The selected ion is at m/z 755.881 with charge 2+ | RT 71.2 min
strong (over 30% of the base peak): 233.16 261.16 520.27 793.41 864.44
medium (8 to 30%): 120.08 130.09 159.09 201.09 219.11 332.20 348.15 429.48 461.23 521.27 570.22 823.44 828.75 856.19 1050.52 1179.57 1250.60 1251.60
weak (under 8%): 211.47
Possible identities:
#1 IFAEWASSVPFEK (prob. 0.99)
PTMs: none
Monoisotopic mass: 1509.7504 Da
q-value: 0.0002
Protein match: DNA, SC166 (AO090166000031, Q2U9S9)
Residues the ladder does not order: I1-F2, S7-V9, P10-K13
Ions assigned: F immonium (120.08); y1-NH3 (130.09); W immonium (159.09); int FA (219.11); a2 (233.16); b2 (261.16); b3 (332.20); int FAE (348.15); b4 (461.23); y4 (520.27); y7 (793.41); y8 (864.44); y9 (1050.52); y10 (1179.57); y11 (1250.60); y11 13C (1251.60)

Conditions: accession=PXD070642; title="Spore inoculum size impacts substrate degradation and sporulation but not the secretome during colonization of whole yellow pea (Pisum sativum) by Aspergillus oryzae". The study's record names Lathyrus oleraceus and Aspergillus oryzae RIB40. Aqueous extracts of colonized peas; SDC lysis, TCEP/CAA reduction-alkylation, Lys-C/trypsin digestion, C18 cleanup; nanoLC C18 85 min gradient, Orbitrap Exploris 480 DDA HCD, technical triplicates. Experimental condition: material: aqueous extract of colonized pea; time: 7 days; medium: whole yellow pea (solid-state fermentation). enzyme=trypsin. Instrument of acquisition: Orbitrap Exploris 480.